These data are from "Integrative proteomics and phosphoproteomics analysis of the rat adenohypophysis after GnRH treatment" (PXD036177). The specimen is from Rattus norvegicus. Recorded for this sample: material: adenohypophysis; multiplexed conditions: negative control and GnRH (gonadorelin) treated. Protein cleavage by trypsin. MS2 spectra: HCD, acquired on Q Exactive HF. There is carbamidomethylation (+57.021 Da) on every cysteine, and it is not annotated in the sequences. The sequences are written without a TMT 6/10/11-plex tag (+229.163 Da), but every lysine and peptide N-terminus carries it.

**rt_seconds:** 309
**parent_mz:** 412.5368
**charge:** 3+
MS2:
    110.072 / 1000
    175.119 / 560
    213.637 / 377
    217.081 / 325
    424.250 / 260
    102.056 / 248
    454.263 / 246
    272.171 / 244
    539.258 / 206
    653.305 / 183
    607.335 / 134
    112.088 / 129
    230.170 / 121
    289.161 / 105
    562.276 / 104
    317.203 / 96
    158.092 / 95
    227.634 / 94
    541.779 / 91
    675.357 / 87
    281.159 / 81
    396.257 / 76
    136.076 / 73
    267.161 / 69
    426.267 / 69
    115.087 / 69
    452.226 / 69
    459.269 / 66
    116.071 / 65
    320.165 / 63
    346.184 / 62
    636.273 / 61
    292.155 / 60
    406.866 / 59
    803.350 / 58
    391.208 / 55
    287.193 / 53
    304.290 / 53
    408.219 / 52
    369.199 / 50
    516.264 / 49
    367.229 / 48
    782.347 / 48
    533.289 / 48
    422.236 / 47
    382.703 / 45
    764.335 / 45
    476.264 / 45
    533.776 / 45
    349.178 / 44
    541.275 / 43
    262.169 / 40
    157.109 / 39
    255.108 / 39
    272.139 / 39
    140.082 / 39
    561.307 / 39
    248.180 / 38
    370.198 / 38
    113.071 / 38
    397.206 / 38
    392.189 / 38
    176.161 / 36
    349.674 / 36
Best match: SHENSYNR (near certain, 99%)
Modified residues: only the fixed ones | Molecular formula: C48[13C]4H79N16[15N]O18 | Theoretical neutral mass: 1234.5894 Da | Precursor mass error: -0.6 ppm | Bonds covered: 7 of 7 | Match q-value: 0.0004 | Protein match: Pre-mRNA-splicing factor CWC22 homolog (Cwc22, A6HMK0) | Location: 789-796 | Species: Rattus norvegicus | Measured neutral mass: 1234.589 Da | Stretches of unproven order: none
Fragment matches:
ion	m/z
y1	175.119
y2	289.161
y3	452.226
y4	539.258
y5	653.305
y6	782.347
b1	317.203
b2	454.263
b2(2+)	227.634
b3(2+)	292.155
b4(2+)	349.178
y1-H2O	157.109
y1-NH3	158.092
y2-NH3	272.139
y5-NH3	636.273
y6-H2O	764.335
a2	426.267
prec-NH3(3+)	406.866
imm(E)	102.056
imm(H)	110.072
imm(R-NH3)	112.088
imm(Y)	136.076
whole tag	230.170